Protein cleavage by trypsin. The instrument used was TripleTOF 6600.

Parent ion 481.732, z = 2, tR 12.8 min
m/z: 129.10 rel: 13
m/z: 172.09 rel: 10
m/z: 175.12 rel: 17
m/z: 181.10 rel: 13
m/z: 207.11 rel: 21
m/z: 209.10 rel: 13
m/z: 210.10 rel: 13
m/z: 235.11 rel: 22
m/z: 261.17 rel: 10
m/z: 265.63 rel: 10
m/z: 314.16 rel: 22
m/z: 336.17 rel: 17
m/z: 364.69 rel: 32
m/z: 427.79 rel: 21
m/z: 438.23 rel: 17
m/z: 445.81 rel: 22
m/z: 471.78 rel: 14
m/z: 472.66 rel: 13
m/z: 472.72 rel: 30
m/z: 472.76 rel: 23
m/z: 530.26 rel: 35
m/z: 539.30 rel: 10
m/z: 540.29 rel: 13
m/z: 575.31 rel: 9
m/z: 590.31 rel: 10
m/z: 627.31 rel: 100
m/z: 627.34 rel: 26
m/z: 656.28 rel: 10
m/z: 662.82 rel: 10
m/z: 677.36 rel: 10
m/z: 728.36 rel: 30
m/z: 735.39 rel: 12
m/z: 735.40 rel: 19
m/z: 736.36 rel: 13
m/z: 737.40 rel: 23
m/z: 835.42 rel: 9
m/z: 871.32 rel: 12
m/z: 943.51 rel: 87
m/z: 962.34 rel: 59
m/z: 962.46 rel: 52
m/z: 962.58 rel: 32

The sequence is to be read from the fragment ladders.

At charge 2+, a precursor m/z of 481.732 gives a neutral mass of 961.449 Da.

y series, C-terminal residue first, counted from water plus a proton (19.018):
y1 175.12: +156.10 = R
y 627.31: +452.19 = a gap (residues unknown)
y 728.36: +101.05 = T
From the last y ion to the whole peptide (MH+): 234.10 = possibly A + Y, or F + S, or H + P (order not shown)

In the b series, reading runs from the N-terminus and begins at a proton (1.007):
b2 235.11: +234.10 = possibly A + Y, or F + S, or H + P (order not shown)
b 530.26: +295.15 = a gap (residues unknown)
Delta mass, final b ion to full peptide (MH+ minus water): 414.19 = a gap (residues unknown)

From b 530.26, y 627.31 and the neutral mass: 194.11 = possibly P + P
From b 530.26, y 175.12 and the neutral mass: 258.08 = possibly E + E

Combined: [234.10 Da]T[194.11 Da][258.08 Da]R. These steps give only the mass of each gap.

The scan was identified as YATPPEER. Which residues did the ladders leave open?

The gap of 234.10 is YA, calculated 234.100.
The gap of 194.11 is PP, calculated 194.106.
The gap of 258.08 is EE, calculated 258.085.
Its calculated mass is 961.451 Da, and the precursor gives 961.449.

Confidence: 0.99
Peak labels: {"y1": 175.12, "y4²⁺": 265.63, "y5": 627.31, "y5²⁺": 314.16, "y6": 728.36, "y6²⁺": 364.69, "b2": 235.11, "b5": 530.26, "a2": 207.11, "precursor-H2O²⁺": 472.72, "precursor": 962.46}